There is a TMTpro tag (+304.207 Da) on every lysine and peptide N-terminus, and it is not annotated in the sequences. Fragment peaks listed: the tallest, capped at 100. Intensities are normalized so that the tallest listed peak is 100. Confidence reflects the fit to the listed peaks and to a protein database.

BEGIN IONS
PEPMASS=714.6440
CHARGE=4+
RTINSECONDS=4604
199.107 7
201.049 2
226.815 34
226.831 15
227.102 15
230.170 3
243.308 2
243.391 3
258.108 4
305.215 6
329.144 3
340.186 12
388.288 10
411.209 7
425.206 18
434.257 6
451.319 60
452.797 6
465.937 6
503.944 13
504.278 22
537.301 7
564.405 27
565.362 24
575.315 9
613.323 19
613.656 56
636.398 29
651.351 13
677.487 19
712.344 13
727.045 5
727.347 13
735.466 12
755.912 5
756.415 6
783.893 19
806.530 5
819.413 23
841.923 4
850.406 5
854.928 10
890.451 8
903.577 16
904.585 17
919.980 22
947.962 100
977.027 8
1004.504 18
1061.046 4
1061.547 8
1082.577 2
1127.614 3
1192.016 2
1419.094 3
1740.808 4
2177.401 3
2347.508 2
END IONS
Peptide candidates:
- SASNENFRDQLAAADIIVANK (99%)
Modifications: only the fixed ones
Intensity explained: 43%
Backbone bonds with an ion: 11 of 20
Precursor neutral mass: 2854.547 Da
Interpreted peaks: internal AAD (258.11), cleaved tag (305.22), internal AAAD (329.14), y1+ (451.32), y2+ (565.36), y3+ (636.40), b10++ (727.35), y4+ (735.47), b11++ (783.89), b12++ (819.41), b13++ (854.93), b14++ (890.45), b15++ (947.96), b16++ (1004.50), b17++ (1061.05), b17++ isotope (1061.55)
Likely interfering peptide: EYDHIKDVNDLPELLK, 4+, precursor 714.16. Ions: y2+ (564.41), y3+ (677.49), b3+ (712.34), y4+ (806.53), y5+ (903.58)

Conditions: The peptides come from proteins digested with trypsin. The instrument in this experiment was Orbitrap Fusion Lumos.